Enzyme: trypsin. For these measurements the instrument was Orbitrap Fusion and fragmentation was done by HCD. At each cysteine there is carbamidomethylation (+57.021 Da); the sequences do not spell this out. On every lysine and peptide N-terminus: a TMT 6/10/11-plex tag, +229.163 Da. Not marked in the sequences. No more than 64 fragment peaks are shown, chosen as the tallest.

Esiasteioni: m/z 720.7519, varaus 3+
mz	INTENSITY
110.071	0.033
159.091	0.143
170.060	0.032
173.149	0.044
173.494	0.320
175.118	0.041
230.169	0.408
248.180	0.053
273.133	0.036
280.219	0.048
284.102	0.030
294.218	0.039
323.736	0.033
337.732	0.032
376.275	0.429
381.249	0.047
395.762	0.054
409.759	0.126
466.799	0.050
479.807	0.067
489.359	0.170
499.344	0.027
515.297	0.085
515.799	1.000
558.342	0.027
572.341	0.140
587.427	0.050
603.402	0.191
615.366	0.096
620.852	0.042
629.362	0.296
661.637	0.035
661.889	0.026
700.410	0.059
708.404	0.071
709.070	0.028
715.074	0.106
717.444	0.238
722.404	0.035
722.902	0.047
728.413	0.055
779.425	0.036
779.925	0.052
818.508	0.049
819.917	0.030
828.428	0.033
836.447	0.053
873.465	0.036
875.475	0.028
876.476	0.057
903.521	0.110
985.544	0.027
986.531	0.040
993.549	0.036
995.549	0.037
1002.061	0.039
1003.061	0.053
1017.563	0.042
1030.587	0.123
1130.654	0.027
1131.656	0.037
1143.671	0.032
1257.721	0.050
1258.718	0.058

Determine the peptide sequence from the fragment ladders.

For precursor m/z 720.7519 and charge 3+: neutral mass 2159.234 Da.

y ions in order from the C-terminus, measured from water plus a proton (19.018):
y1 376.275: +357.257 = K(+229.16)
y2 489.359: +113.084 = L/I
y3 603.402: +114.043 = N
y4 717.444: +114.042 = N
y5 903.521: +186.077 = W
y6 1017.563: +114.042 = N
y7 1130.654: +113.091 = L/I
What remains between the final y ion and the whole peptide (MH+)? 1029.59 = a gap of unknown composition

b ladder as read from the N-terminus, with a proton (1.007) as the base:
b1 587.427: +586.420 = K(+229.16) with the terminal +229.16
b(n) 818.508: +231.081 = possibly A + C(+57.02)
b(n) 1030.587: +212.079 = possibly D + P
b(n) 1143.671: +113.084 = L/I
b(n) 1257.721: +114.050 = N

What the steps support is K<gap 231.081><gap 212.079>LNWNNLK; they leave the rest open. L = Leu or Ile.

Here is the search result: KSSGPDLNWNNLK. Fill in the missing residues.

231.081 Da is SSG, whose residues add up to 231.086.
212.079 Da is PD, whose residues add up to 212.080.
Its calculated mass is 2159.231 Da, and the precursor gives 2159.234.

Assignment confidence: confident, 99%
Matched peaks: 515.80 [b6^2+], 376.28 [y1], 230.17 [whole tag], 629.36 [b8^2+], 717.44 [y4], 603.40 [y3], 489.36 [y2], 159.09 [imm. W], 572.34 [b7^2+], 409.76 [b4^2+], 1030.59 [b6], 903.52 [y5], 715.07 [prec-17^3+], 700.41 [y4-17], 1258.72 [b8 isotope], 836.45 [b11^2+], 779.93 [b10^2+ isotope], 1257.72 [b8], 587.43 [b1], 818.51 [b4], 381.25 [b3^2+], 722.90 [b9^2+ isotope], 620.85 [b8-17^2+], 1017.56 [y6], 294.22 [b1^2+], 1131.66 [y7 isotope], 779.43 [b10^2+], 722.40 [b9^2+], 337.73 [b2^2+], 1143.67 [b7], 1130.65 [y7]